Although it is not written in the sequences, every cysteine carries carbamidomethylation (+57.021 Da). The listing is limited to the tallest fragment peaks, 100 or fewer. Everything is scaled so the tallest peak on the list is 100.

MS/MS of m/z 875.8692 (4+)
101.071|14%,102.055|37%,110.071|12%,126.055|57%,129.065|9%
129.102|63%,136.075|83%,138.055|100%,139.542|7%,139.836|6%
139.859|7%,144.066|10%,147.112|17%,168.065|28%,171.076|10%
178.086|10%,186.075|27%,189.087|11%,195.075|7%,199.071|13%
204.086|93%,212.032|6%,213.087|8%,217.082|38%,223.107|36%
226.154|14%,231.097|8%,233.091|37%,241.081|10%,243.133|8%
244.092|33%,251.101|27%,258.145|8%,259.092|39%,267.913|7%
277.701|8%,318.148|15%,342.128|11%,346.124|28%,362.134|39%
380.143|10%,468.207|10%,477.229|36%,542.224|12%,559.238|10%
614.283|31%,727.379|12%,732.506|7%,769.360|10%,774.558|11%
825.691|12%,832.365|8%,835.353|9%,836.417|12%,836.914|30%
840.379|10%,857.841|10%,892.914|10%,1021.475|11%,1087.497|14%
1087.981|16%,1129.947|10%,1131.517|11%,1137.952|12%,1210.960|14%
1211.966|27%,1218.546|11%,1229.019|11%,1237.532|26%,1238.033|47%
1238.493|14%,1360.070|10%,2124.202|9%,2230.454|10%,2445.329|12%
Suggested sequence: YSEETSSDQGNEDEEEPKEVSSSTELHSNEK (0.90)
Chemical formula: C140H214N38O67; Monoisotopic mass: 3499.4506 Da; Precursor mass error: -0.8 ppm; Matched intensity: 42%; Backbone bonds with an ion: 11 of 30; Precursor neutral mass: 3499.448 Da
Peak identities: 101.071: Imm-Q | 102.055: Imm-E | 110.071: Imm-H | 129.102: y1-H2O+ | 136.075: Imm-Y | 147.112: y1+ | 223.107: a2+ | 233.091: b2-H2O+ | 243.133: y6+++ | 251.101: b2+ | 258.145: y2-H2O+ | 346.124: internal SEE | 362.134: b3-H2O+ | 380.143: b3+ | 477.229: y4+ | 614.283: y5+ | 727.379: y6+ | 836.417: y15++ | 1021.475: y18-NH3++ | 1087.497: y19++ | 1131.517: y10+ | 1218.546: y11+ | 1229.019: y22-NH3++ | 1237.532: y22++ | 1238.033: y22++ M+1

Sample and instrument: Organism: Homo sapiens. How were the ions fragmented? By HCD.